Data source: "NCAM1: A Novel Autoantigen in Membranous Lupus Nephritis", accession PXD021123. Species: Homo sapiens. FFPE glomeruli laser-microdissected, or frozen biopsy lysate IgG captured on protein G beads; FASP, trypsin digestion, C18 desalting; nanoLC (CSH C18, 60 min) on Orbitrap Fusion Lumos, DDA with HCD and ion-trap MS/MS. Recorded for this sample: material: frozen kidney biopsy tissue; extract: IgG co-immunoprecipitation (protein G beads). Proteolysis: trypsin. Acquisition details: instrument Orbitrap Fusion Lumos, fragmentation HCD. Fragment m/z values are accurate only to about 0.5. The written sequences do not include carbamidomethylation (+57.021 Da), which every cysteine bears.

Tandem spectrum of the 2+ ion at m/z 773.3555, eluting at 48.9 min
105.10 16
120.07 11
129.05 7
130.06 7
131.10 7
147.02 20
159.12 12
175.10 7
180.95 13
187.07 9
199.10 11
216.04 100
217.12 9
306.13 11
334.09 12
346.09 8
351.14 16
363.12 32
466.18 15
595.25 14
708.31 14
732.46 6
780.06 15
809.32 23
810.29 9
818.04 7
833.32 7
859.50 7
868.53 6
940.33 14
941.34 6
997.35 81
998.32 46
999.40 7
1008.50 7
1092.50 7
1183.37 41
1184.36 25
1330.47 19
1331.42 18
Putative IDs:
1) SQFWGMTLEDGFK	secure, 99%
PTMs: none
Chemical formula: C71H100N16O21S
Precursor error: -0.3 ppm
Matched intensity: 79%
Bond coverage: 10 of 12
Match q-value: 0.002
Organism: Homo sapiens
Neutral mass: 1544.696 Da
Marked peaks:
105.10 16 ?
120.07 11 imm F
129.05 7 y1-18
130.06 7 ?
131.10 7 ?
147.02 20 y1
159.12 12 imm W
175.10 7 ?
180.95 13 ?
187.07 9 ?
199.10 11 b2-17
216.04 100 b2
217.12 9 ?
306.13 11 ?
334.09 12 y3-17
346.09 8 b3-17
351.14 16 y3
363.12 32 b3
466.18 15 y4
595.25 14 y5
708.31 14 y6
732.46 6 ?
780.06 15 ?
809.32 23 y7
810.29 9 y7 13C
818.04 7 ?
833.32 7 ?
859.50 7 ?
868.53 6 ?
940.33 14 y8
941.34 6 y8 13C
997.35 81 y9
998.32 46 y9 13C
999.40 7 ?
1008.50 7 ?
1092.50 7 ?
1183.37 41 y10
1184.36 25 y10 13C
1330.47 19 y11
1331.42 18 y11 13C